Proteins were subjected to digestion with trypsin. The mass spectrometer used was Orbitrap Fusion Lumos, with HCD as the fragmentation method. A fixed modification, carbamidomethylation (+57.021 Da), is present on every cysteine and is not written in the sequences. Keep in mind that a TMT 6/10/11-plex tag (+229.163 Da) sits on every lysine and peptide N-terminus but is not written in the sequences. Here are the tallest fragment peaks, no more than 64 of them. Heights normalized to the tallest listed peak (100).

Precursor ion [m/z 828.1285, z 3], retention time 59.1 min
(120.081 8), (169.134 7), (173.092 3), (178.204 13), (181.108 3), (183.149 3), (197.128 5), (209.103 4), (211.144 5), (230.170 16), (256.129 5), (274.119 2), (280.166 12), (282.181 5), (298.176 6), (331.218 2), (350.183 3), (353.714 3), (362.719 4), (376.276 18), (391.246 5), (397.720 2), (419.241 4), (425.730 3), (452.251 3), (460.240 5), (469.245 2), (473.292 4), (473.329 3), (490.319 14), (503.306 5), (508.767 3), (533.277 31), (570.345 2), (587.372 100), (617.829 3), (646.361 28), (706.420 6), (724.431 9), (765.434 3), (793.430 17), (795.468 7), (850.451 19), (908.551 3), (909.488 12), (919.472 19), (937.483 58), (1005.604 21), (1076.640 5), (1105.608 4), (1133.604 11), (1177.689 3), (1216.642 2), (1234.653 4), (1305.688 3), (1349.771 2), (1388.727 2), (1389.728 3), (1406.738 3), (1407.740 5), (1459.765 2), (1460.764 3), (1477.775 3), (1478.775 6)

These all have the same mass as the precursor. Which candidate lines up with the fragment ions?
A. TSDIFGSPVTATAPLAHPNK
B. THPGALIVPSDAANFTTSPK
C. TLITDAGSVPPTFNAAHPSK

TSDIFGSPVTATAPLAHPNK, choice A. The number of matched b and y ions is 23 for A, 3 for B and 2 for C.

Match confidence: near certain
Peak assignments:
120.081  imm F
169.134  internal PV-CO
173.092  internal TA
181.108  internal AH-CO
183.149  internal PL-CO
197.128  internal PV
209.103  internal AH
211.144  internal PL
230.170  intact tag
280.166  internal PVT-H2O
282.181  internal APL
298.176  internal PVT
331.218  b1
362.719  y4^2
376.276  y1
419.241  internal PLAH
473.292  y2-NH3
490.319  y2
503.306  y7^2
533.277  b3
570.345  y3-NH3
587.372  y3
646.361  b4
706.420  y4-H2O
724.431  y4
765.434  a5
793.430  b5
795.468  y5
850.451  b6
908.551  y6
909.488  a7
919.472  b7-H2O
937.483  b7
1005.604  y7
1076.640  y8
1105.608  a9
1133.604  b9
1177.689  y9
1216.642  b10-H2O
1234.653  b10
1305.688  b11
1349.771  y11
1388.727  b12-H2O
1389.728  b12-H2O iso1
1406.738  b12
1407.740  b12 iso1
1459.765  b13-H2O
1460.764  b13-H2O iso1
1477.775  b13